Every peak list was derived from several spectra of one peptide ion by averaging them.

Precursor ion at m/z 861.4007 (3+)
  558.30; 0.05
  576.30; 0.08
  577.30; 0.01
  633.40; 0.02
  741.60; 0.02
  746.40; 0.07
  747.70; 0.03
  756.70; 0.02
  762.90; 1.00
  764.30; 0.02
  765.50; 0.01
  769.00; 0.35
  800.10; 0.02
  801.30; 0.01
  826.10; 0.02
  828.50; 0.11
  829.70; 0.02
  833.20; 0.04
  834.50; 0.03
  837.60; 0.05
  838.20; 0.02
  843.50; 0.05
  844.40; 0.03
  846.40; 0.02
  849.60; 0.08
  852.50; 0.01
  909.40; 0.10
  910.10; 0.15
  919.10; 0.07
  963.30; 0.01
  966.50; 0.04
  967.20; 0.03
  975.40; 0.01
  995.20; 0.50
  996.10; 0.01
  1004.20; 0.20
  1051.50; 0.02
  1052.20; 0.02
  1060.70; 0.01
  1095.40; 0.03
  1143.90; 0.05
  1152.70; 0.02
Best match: YDPSIGIYGMDFYVVMDRPGMR
Posterior probability: 0.90
Formula: C116H172N28O33S3 | Calculated monoisotopic mass: 2581.1804 Da | Cleavages seen: 5 of 21 | Order not fixed by the main ion series: Y1-D2, P3-I5, G6-I7, M10-R22
Peak identities: 558.30 b(5)-H2O | 576.30 b(5) | 577.30 b(5) iso1 | 746.40 b(7) | 762.90 y(20)-H2O 3+ | 769.00 y(20) 3+ | 828.50 y(14)-H2O 2+ | 837.60 y(14) 2+ | 909.40 b(8) | 910.10 y(15)-H2O 2+ | 919.10 y(15) 2+ | 966.50 b(9) | 995.20 y(17)-H2O 2+ | 1004.20 y(17) 2+ | 1051.50 y(18)-H2O 2+

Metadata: The origin of the sample is Schizosaccharomyces pombe. Fragmentation mode: CID. Low-resolution MS/MS; allow 0.5 m/z on fragment masses.